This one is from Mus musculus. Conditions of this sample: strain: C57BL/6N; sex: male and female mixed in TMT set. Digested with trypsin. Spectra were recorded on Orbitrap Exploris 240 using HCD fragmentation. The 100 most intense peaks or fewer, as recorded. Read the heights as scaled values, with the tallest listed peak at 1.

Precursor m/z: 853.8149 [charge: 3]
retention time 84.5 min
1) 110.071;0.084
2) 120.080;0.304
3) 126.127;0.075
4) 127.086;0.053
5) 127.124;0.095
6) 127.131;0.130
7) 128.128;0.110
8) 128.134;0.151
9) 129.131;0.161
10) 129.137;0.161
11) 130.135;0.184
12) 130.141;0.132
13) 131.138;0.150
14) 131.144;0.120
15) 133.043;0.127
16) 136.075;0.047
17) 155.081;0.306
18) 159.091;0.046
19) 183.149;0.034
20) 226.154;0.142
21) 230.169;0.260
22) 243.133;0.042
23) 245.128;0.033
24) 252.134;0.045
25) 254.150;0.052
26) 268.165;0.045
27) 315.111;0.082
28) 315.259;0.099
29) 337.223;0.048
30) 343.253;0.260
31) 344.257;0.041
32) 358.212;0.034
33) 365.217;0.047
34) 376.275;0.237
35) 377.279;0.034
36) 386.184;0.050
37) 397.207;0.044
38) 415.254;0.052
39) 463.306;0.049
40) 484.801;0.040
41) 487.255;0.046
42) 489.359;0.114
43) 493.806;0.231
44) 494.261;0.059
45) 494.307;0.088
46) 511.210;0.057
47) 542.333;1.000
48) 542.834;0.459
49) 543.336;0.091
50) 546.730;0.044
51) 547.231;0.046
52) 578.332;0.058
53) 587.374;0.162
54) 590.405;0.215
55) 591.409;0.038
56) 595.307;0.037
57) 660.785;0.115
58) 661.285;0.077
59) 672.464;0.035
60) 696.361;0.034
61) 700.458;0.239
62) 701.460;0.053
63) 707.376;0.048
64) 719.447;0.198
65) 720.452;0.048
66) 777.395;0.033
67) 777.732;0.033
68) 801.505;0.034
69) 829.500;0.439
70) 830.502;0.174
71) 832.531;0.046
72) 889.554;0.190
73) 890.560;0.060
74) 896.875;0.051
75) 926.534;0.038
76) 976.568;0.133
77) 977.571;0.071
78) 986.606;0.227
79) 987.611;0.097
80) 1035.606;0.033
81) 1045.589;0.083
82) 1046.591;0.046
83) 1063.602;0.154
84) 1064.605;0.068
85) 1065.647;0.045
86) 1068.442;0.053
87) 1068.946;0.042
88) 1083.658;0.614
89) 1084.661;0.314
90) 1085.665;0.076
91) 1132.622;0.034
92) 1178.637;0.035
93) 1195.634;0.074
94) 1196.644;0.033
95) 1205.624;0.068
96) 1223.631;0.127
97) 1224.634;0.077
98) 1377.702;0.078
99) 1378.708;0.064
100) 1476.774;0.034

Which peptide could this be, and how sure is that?
(+229.16)-IPFLEFSC(+57.02)PGVPPGLETLK(+229.16), probability 0.99

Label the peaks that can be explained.
120.080 imm. F, 126.127 tag reporter, 127.086 int PG-CO, 127.124 tag reporter, 127.131 tag reporter, 128.128 tag reporter, 128.134 tag reporter, 129.131 tag reporter, 129.137 tag reporter, 130.135 tag reporter, 130.141 tag reporter, 131.138 tag reporter, 131.144 tag reporter, 133.043 imm. C(cam), 155.081 int PG, 230.169 cleaved tag, 243.133 int LE, 245.128 int PF, 252.134 int PPG, 254.150 int PGV, 268.165 int PGL, 315.111 int C(+57.02)PG, 315.259 a1, 343.253 b1, 344.257 b1 13C, 358.212 int PFL, 365.217 int PPGL, 376.275 y1, 377.279 y1 13C, 397.207 int PGLE, 484.801 y7-H2O++, 487.255 int PFLE, 489.359 y2, 493.806 y7++, 494.261 int PPGLE, 494.307 y7++ 13C, 542.333 y8++, 542.834 y8++ 13C, 543.336 y8++ 13C2, 587.374 b3, 590.405 y3, 591.409 y3 13C, 595.307 int PPGLET, 672.464 a4, 700.458 b4, 701.460 b4 13C, 707.376 y17+++, 719.447 y4, 720.452 y4 13C, 801.505 a5, 829.500 b5, 830.502 b5 13C, 832.531 y5, 889.554 y6, 890.560 y6 13C, 976.568 b6, 977.571 b6 13C, 986.606 y7, 987.611 y7 13C, 1035.606 a7, 1045.589 b7-H2O, 1046.591 b7-H2O 13C, 1063.602 b7, 1064.605 b7 13C, 1065.647 y8-H2O, 1083.658 y8, 1084.661 y8 13C, 1085.665 y8 13C2, 1195.634 a8, 1196.644 a8 13C, 1205.624 b8-H2O, 1223.631 b8, 1224.634 b8 13C, 1377.702 b10, 1378.708 b10 13C, 1476.774 b11